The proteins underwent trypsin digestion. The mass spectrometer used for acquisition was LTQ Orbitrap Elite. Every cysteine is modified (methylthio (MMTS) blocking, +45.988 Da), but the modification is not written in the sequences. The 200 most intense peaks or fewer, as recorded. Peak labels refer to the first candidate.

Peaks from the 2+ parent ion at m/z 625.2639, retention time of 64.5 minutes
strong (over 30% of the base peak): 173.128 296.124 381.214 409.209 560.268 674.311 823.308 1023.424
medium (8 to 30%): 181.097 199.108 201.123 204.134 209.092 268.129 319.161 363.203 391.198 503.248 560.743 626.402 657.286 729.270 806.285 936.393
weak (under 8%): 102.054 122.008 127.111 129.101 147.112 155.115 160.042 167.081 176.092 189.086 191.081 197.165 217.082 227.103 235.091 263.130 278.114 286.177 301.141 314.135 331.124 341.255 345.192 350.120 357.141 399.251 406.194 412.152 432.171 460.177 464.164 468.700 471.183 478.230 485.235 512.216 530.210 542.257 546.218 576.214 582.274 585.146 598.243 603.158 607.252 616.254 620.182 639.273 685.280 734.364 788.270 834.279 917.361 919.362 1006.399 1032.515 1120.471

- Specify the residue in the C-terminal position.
  Lysine, i.e. K.

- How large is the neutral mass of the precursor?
  With 1.00728 as the proton mass, (m/z − 1.00728) × 2 = 1248.513 Da.

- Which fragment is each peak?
  102.054 (a1), 129.101 (y1-18), 147.112 (y1), 173.128 (int SL-28), 199.108 (a2), 201.123 (int SL), 204.134 (y2), 209.092 (b2-18), 227.103 (b2), 296.124 (b3-18), 314.135 (b3), 319.161 (y3), 350.120 (int SLC), 357.141 (int GPSD), 406.194 (y4), 409.209 (b4-18), 464.164 (int SLCN), 468.700 (y9(2+)), 485.235 (y5-18), 503.248 (y5), 512.216 (y10(2+)), 542.257 (y6-18), 560.268 (y6), 560.743 (y11(2+)), 576.214 (b5), 616.254 (prec-18(2+)), 657.286 (y7-17), 674.311 (y7), 729.270 (b7-18), 806.285 (y8-17), 823.308 (y8), 919.362 (y9-17), 936.393 (y9), 1006.399 (y10-17), 1023.424 (y10), 1120.471 (y11)

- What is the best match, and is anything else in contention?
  {"EPSLCNGPSDGK": "99%"}

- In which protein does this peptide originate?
  Salivary lipocalin (HPBE_LOCUS10162, A0A183FQW0), residues 79 to 90.

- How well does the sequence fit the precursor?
  The calculated m/z is 625.2630, so the error is +1.4 ppm.

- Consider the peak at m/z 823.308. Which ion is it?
  The annotation at m/z 823.308 is y8, which stands for the last 8 residues (CNGPSDGK), charge 1+.

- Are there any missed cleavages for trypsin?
  No site was missed.